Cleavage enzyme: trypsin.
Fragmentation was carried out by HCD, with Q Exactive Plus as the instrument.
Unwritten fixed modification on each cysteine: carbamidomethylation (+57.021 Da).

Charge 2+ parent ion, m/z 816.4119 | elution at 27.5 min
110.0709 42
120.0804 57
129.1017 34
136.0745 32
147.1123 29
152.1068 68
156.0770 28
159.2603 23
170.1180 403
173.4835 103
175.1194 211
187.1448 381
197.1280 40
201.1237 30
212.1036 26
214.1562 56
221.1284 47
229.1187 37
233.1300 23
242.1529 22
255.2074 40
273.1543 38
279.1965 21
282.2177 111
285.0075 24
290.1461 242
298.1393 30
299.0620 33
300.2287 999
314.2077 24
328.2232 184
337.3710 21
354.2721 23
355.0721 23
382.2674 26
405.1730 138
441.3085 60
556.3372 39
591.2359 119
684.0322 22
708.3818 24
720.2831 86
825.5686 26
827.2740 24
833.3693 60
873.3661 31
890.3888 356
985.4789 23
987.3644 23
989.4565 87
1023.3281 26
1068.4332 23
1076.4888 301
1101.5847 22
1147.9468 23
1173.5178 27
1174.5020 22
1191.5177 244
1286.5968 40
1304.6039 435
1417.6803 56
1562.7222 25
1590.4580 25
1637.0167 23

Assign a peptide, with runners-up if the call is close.
#1 K(hib)ILDSVGIEADDDR (confidence 0.90)

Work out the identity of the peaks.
[(175.12, "y1"), (187.14, "a1"), (201.12, "internal LD-28"), (229.12, "internal LD"), (290.15, "y2"), (300.23, "a2"), (328.22, "b2"), (405.17, "y3"), (441.31, "b3"), (556.34, "b4"), (591.24, "y5"), (720.28, "y6"), (833.37, "y7"), (873.37, "y8-17"), (890.39, "y8"), (989.46, "y9"), (1076.49, "y10"), (1173.52, "y11-18"), (1174.50, "y11-17"), (1191.52, "y11"), (1286.60, "y12-18"), (1304.60, "y12"), (1417.68, "y13")]

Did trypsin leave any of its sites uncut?
No, none.